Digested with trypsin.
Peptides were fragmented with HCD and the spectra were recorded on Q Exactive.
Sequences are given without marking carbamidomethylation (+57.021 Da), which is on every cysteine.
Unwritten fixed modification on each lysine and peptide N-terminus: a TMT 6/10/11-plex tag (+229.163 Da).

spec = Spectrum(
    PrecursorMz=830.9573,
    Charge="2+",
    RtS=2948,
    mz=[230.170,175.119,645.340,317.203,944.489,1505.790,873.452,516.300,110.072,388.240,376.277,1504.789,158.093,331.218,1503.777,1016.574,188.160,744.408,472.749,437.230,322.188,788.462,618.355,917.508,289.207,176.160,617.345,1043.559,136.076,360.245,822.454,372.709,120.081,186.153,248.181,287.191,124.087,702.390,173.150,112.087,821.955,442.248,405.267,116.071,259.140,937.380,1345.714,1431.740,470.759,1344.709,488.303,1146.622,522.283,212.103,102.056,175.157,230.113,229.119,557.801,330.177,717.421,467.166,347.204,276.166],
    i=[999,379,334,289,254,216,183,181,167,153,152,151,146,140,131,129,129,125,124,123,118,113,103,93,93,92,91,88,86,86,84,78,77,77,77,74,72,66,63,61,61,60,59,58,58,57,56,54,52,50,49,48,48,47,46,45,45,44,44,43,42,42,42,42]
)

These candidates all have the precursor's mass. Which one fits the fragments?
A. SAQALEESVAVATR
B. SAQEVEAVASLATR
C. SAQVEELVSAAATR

B; SAQEVEAVASLATR.

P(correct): 99%
Annotated peaks:
ion	m/z
y1+	175.12
y2+	276.17
y3+	347.20
y6+	618.36
y7+	717.42
y8+	788.46
y9+	917.51
y10+	1016.57
y13+	1344.71
b1+	317.20
b2+	388.24
b3+	516.30
b4+	645.34
b5+	744.41
b6+	873.45
b7+	944.49
b8+	1043.56
y1-NH3+	158.09
y2-NH3+	259.14
y3-NH3+	330.18
a1+	289.21
a2+	360.25
a3+	488.30
a4+	617.35
parent-H2O++	821.96
internal EV	229.12
Imm-E	102.06
Imm-R-NH3	112.09
whole tag	230.17
parent-H2O++ 13C	822.45
y13+ 13C	1345.71